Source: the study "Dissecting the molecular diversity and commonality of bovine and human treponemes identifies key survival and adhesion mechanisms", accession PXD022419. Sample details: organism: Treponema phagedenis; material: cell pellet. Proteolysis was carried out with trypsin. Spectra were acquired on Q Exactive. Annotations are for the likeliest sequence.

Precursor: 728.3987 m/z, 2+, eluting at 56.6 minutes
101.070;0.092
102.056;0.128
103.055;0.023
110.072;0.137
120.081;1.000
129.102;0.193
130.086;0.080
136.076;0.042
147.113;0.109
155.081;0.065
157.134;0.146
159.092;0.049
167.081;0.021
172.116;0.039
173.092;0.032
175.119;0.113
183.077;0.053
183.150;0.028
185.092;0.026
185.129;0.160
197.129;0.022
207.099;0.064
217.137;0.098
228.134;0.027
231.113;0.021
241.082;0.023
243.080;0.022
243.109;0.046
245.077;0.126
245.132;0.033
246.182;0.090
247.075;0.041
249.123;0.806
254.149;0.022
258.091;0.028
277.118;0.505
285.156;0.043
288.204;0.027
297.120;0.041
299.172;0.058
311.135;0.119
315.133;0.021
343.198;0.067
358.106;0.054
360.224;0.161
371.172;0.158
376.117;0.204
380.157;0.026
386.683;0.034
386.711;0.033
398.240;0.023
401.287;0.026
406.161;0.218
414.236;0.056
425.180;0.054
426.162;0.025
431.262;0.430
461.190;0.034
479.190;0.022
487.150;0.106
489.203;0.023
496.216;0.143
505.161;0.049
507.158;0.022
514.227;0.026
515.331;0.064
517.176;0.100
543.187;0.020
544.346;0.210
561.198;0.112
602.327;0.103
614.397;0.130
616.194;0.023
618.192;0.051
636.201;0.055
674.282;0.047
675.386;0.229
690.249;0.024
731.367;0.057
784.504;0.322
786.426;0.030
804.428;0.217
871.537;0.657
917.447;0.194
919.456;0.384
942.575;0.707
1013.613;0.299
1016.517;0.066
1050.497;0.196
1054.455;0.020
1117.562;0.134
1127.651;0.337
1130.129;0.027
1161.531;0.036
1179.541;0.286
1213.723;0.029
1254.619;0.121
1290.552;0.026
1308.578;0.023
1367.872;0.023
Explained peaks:
mz,ion
175.119,y1 +R
288.204,y2 +I
401.287,y3 +L
515.331,y4 +N
614.397,y5 +V
784.504,y7 +GI
871.537,y8 +S
942.575,y9 +A
1013.613,y10 +A
1127.651,y11 +N
514.227,b5
183.077,b2-H2O
311.135,b3-H2O
425.180,b4-H2O
426.162,b4-NH3
496.216,b5-H2O
102.056,a1
173.092,a2
101.070,immonium Q
Best hit: EAQNAASGIVNLIR
Probability correct: 0.99
PTMs: none | Molecular formula: C61H106N20O21 | Intensity explained: 28% | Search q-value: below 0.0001 | Residues the ladder does not order: E1-Q3, G8-I9
Looks chimeric with: FEEMDEMIANVK, 2+, precursor 728.33. Ions: y1 147.113, y2 246.182, b2 277.118, y3 360.224, b3 406.161, y4 431.262, y5 544.346, y6 675.386, y7 804.428, y8 919.456, y9 1050.497, y10 1179.541, y11 1308.578